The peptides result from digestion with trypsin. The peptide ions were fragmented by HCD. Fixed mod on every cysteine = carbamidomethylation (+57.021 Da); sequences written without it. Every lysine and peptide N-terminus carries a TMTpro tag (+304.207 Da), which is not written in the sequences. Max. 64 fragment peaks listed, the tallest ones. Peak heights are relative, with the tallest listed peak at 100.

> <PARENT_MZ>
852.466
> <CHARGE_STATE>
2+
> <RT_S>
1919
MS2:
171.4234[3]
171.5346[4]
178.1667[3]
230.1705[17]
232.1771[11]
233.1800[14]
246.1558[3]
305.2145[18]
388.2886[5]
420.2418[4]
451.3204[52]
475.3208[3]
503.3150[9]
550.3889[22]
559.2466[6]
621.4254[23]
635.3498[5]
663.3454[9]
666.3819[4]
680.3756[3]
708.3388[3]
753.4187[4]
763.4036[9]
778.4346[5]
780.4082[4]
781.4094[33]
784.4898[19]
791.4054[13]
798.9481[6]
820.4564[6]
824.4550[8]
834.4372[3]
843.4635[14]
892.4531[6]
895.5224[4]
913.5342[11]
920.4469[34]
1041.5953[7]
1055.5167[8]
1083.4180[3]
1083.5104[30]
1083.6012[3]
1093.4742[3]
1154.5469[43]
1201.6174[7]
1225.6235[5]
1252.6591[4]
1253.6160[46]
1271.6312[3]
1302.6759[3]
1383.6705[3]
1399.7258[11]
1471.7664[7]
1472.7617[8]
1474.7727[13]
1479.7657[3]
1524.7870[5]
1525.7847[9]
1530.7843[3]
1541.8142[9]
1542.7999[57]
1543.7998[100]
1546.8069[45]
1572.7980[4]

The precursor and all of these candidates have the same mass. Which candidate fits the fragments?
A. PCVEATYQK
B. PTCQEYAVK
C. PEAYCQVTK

B (PTCQEYAVK).

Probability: 99%
Labelled peaks:
451.3204,y1
550.3889,y2
621.4254,y3
784.4898,y4
913.5342,y5
1041.5953,y6
1201.6174,y7
1302.6759,y8
503.3150,b2
663.3454,b3
791.4054,b4
920.4469,b5
1083.5104,b6
1154.5469,b7
1253.6160,b8
895.5224,y5-H2O
475.3208,a2
635.3498,a3
892.4531,a5
1055.5167,a6
1225.6235,a8
843.4635,p-H2O++
305.2145,cleaved tag